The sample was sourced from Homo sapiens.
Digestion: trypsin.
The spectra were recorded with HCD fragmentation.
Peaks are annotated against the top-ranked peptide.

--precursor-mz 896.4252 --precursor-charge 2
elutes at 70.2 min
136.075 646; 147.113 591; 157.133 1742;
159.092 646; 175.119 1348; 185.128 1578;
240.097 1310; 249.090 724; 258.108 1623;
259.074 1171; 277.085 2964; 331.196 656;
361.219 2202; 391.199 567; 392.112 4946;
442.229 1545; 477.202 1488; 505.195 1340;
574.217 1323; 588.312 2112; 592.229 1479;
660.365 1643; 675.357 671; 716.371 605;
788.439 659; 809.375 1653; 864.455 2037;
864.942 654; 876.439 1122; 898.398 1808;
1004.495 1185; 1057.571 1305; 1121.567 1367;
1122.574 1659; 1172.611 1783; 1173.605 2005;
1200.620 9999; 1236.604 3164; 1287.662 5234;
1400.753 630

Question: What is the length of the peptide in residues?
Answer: 16 residues.

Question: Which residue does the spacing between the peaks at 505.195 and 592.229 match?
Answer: Here the gap is 87.034, a match for serine (S) with its residue mass of 87.032.

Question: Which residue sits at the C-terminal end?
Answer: Arginine [R].

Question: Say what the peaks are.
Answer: 175.119 y1, 361.219 y3, 660.365 y6, 876.439 y8, 1004.495 y9, 1200.620 y11, 1287.662 y12, 1400.753 y13, 277.085 b2, 392.112 b3, 505.195 b4, 592.229 b5, 259.074 b2-H2O, 574.217 b5-H2O, 898.398 b8-H2O, 249.090 a2, 477.202 a4, 157.133 int(AL-CO), 185.128 int(AL)

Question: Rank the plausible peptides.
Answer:
1. M[Oxidation]EDISPVQTDALDSVR, probability 99%

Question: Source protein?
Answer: MAX gene-associated protein (MGA, Q8IWI9), residues 1426 to 1441.

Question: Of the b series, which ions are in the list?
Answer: b2, b3, b4 and b5.

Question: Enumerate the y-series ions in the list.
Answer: y1, y3, y6, y8, y9, y11, y12 and y13.